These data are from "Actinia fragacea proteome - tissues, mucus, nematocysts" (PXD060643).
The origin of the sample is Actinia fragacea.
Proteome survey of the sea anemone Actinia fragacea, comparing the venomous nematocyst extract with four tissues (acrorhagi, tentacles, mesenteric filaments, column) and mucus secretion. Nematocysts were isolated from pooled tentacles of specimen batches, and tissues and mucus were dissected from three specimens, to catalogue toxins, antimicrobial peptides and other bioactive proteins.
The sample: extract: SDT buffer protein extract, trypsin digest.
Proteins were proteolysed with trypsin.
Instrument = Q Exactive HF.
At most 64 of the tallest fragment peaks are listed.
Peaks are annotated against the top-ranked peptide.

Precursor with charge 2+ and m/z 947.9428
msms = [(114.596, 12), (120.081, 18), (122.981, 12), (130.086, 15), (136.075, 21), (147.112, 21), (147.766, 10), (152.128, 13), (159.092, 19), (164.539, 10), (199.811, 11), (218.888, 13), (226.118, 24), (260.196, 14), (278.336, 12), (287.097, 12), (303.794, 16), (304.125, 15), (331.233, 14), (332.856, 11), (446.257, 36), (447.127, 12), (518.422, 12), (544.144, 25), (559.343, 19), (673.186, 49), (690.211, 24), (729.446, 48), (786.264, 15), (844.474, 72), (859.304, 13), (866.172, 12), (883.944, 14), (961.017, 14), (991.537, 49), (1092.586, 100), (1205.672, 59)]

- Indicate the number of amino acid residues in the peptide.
  A total of 18 residues.

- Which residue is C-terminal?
  Lysine, K.

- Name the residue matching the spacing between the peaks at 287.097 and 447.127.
  With a residue mass of 160.031, cysteine (C) with carbamidomethylation matches the gap of 160.030.

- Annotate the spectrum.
  y1 +K 147.112 | y2 +I 260.196 | y3 +A 331.233 | y4 +D 446.257 | y5 +I 559.343 | y7 +GI 729.446 | y8 +N[Deamidated] 844.474 | y9 +F 991.537 | y10 +T 1092.586 | y11 +L 1205.672 | b4 287.097 | b5 +C[Carbamidomethyl] 447.127 | b7 +NE 690.211 | y1-NH3 130.086 | b6-NH3 544.144 | b7-NH3 673.186 | b8-NH3 786.264 | Imm-F 120.081

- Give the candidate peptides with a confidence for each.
  GGGDC[Carbamidomethyl]NELTFN[Deamidated]GIIDAIK
Confidence: 99%
Competing matches: none

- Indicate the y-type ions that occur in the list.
  y1, y2, y3, y4, y5, y7, y8, y9, y10 and y11.

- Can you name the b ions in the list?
  b4, b5 and b7.

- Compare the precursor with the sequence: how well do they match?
  The mass error is -3.6 ppm, as the calculated m/z is 947.9462.

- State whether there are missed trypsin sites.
  It has none.